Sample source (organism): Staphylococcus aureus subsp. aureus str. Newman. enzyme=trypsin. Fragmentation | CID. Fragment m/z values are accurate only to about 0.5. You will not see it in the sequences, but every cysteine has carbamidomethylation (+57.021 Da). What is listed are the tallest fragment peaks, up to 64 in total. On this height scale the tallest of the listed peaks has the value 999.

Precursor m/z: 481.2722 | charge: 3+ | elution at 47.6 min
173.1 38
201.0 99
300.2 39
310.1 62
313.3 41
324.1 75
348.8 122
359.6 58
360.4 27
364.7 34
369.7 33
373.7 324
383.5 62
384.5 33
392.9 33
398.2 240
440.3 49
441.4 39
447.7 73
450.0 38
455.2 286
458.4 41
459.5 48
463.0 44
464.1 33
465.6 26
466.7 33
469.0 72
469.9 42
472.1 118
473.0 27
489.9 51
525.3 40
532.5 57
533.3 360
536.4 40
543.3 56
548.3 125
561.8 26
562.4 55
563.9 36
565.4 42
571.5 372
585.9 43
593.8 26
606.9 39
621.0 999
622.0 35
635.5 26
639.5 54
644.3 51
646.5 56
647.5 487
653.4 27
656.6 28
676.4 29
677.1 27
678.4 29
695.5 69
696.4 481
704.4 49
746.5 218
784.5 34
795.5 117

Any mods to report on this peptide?
Yes (a heavy SILAC label on K3 and a heavy SILAC label on K14).

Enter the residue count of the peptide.
Residues: 14.

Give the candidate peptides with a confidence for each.
SGK[Label:13C(6)15N(2)]VPAVVYGYGTK[Label:13C(6)15N(2)] (confident)

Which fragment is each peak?
647.5: b7+, 696.4: y6+, 533.3: y5+, 373.7: b8++, 455.2: b9++, 398.2: y7++, 746.5: b8+, 548.3: b6+, 348.8: y6++, 795.5: y7+, 565.4: b11++, 313.3: y3+

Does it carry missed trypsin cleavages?
Missed cleavages: none.

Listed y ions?
y3, y5, y6 and y7.

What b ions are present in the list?
b6, b7, b8, b9 and b11.

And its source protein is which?
Large ribosomal subunit protein bL25 (rplY, Q99WA2), residues 24 to 37.